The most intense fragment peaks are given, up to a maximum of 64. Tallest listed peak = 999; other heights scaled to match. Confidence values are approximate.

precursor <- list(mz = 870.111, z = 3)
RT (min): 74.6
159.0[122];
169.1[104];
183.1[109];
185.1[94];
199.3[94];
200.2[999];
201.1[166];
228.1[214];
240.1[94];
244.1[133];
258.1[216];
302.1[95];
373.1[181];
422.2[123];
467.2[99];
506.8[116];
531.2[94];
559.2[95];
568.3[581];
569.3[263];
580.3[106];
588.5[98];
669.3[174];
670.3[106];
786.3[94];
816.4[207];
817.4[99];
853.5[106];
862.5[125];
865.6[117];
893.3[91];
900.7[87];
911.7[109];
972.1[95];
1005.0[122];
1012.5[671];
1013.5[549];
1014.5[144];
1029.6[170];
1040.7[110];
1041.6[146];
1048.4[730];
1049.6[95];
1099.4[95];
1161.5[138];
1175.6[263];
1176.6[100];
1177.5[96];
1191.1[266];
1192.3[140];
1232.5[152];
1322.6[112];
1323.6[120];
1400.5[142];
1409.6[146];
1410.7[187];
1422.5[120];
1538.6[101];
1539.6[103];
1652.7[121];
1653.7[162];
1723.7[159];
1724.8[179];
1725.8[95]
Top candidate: NIDGEAWVANESFYPVFTPPVKK - 0.99
Chemical formula: C123H178N28O35
Matched intensity: 57%
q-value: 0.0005
Species: Homo sapiens
Residues the ladder does not order: N1-I2, D3-E5, P15-V16, P19-K23
Identified fragments: 568.3 = y5+, 669.3 = y6+, 816.4 = y7+, 1012.5 = y9+, 506.8 = y9++, 1175.6 = y10+, 588.5 = y10++, 1322.6 = y11+, 1409.6 = y12+, 1538.6 = y13+, 1652.7 = y14+, 1723.7 = y15+, 862.5 = y15++, 1005.0 = y17++, 1040.7 = y18++, 1191.1 = y21++, 228.1 = b2+, 786.3 = b7+, 258.1 = y2-NH3+, 853.5 = y15-H2O++, 200.2 = a2+, 159.0 = imm(W), 569.3 = y5+ 13C, 817.4 = y7+ 13C, 1013.5 = y9+ 13C, 1176.6 = y10+ 13C, 1539.6 = y13+ 13C, 1724.8 = y15+ 13C

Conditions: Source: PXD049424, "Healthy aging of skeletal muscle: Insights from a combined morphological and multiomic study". Sample source (organism): Homo sapiens. Label-free proteomic profiling of healthy human skeletal muscle biopsies from two groups, to describe molecular differences in muscle under physiological conditions. The proteomes of the two groups were compared as part of a combined morphological, transcriptomic and proteomic study. Recorded for this sample: material: skeletal muscle biopsy; clinical group: healthy (no neuromuscular disorder); extract: whole tissue protein lysate, tryptic digest. Peptides were generated by digestion with trypsin. The instrument was Orbitrap Fusion Lumos, and the fragmentation method was HCD. The fragment scans are low resolution (about ±0.5 m/z).